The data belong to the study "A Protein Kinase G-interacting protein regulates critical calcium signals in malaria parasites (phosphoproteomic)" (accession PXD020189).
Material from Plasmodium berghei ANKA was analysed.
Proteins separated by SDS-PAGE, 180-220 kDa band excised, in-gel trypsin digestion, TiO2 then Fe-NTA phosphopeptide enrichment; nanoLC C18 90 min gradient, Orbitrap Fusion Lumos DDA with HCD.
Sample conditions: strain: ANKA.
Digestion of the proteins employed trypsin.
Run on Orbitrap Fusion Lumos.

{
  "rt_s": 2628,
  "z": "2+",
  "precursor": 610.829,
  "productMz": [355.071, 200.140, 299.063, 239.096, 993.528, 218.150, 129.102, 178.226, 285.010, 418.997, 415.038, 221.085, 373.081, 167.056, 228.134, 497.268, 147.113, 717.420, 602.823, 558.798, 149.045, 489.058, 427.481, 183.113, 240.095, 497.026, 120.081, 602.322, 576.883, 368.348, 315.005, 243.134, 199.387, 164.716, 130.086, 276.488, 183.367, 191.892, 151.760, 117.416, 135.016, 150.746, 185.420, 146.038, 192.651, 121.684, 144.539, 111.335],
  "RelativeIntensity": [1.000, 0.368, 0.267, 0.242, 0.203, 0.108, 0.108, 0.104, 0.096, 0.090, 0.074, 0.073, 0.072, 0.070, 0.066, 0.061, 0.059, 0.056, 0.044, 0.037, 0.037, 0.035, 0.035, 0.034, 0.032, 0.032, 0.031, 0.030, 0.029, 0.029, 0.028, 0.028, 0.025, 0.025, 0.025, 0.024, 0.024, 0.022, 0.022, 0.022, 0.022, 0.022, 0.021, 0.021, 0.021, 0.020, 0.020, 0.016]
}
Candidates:
* NIFEKEIEAK, very likely, 90%
PTMs: none; Molecular formula: C55H89N13O18; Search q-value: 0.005; Organism: Plasmodium berghei; Observed mass: 1219.643 Da; Order not fixed by the main ion series: N1-I2, F3-E4, K5-E8
Identified fragments:
| m/z | ion |
|---|---|
| 200.14 | a2 |
| 993.53 | y8 |
| 218.15 | y2 |
| 129.10 | y1-H2O |
| 228.13 | b2 |
| 497.27 | y8^2 |
| 147.11 | y1 |
| 717.42 | y6 |
| 602.82 | prec-NH3^2 13C |
| 120.08 | immonium F |
| 602.32 | prec-NH3^2 |
| 130.09 | y1-NH3 |